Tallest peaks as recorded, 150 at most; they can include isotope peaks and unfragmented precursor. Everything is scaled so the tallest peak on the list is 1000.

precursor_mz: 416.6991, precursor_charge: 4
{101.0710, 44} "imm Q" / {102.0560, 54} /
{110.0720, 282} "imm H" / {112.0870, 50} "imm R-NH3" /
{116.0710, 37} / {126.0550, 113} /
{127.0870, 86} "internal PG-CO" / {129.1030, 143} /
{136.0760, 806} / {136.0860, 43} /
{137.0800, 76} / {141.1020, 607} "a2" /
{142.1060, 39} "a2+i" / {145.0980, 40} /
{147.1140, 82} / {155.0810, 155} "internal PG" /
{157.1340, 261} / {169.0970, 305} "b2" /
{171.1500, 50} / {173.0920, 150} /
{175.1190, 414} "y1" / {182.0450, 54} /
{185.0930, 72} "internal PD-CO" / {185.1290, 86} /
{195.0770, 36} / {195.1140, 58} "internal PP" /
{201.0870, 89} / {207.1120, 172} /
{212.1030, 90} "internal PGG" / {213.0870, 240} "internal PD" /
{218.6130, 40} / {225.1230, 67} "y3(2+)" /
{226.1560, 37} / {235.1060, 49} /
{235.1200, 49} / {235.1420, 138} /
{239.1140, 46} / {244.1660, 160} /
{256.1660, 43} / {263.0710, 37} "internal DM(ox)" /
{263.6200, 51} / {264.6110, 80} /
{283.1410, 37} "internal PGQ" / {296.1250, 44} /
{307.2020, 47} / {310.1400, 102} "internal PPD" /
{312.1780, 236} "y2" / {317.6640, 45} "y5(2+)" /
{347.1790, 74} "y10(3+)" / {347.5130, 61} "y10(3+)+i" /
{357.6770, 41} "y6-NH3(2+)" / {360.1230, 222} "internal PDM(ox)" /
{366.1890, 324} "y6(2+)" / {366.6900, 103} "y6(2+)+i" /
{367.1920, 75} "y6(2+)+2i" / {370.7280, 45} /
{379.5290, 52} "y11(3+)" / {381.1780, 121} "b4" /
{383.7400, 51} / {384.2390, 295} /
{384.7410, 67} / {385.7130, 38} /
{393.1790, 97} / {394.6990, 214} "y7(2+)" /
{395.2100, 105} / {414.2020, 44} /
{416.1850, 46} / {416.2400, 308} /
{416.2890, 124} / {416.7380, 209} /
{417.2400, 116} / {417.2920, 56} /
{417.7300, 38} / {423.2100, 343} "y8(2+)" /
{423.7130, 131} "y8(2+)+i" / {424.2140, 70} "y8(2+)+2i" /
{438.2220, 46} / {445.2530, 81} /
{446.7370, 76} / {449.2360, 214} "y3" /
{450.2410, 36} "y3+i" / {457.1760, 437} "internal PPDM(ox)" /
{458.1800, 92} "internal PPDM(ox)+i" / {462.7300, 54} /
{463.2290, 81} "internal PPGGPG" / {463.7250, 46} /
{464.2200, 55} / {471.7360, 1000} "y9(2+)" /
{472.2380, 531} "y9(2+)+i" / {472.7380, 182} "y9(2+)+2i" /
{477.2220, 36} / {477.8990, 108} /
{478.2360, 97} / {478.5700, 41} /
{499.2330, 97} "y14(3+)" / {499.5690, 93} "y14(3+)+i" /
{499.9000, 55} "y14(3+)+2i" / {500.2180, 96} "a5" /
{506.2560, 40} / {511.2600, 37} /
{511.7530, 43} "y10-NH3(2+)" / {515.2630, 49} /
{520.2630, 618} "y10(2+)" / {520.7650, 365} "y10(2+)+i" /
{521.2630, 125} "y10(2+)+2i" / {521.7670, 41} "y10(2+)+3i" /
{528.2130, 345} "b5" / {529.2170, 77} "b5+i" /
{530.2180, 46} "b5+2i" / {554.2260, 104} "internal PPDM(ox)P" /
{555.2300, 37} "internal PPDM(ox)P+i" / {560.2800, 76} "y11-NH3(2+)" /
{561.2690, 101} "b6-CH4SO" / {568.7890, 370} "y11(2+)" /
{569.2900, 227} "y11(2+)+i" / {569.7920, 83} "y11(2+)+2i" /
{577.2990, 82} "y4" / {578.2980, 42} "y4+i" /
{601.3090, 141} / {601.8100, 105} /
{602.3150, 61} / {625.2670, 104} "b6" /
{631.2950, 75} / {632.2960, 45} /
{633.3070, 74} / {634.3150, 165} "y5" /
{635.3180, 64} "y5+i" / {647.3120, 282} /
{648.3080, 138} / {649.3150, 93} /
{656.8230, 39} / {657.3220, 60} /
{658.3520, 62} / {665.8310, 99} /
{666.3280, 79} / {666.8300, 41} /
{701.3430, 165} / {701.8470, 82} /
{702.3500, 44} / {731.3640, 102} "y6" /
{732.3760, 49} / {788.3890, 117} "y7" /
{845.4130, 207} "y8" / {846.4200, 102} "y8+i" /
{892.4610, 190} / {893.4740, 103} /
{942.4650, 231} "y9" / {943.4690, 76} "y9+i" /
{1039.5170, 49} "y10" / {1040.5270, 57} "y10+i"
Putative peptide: APPDM(ox)PPPGGPGQHHR (very strong)
Formula: C71H106N24O21S; Calculated monoisotopic mass: 1662.7685 Da; Precursor mass error: -0.7 ppm; Matched intensity: 61%; Bonds covered: 13 of 15; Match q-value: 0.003; Protein: LTXXQ motif family protein (C7S16_2500, A0AAW9CZ55); Residues: 26-41; Species: Burkholderia thailandensis; Termini: one end was not made by the enzyme

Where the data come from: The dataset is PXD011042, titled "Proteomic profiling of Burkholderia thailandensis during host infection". Species listed for the study: Homo sapiens and Burkholderia thailandensis. The sample: extract: total lysate (input); fraction: gel band 9. The digestion used trypsin. Recorded on Q Exactive.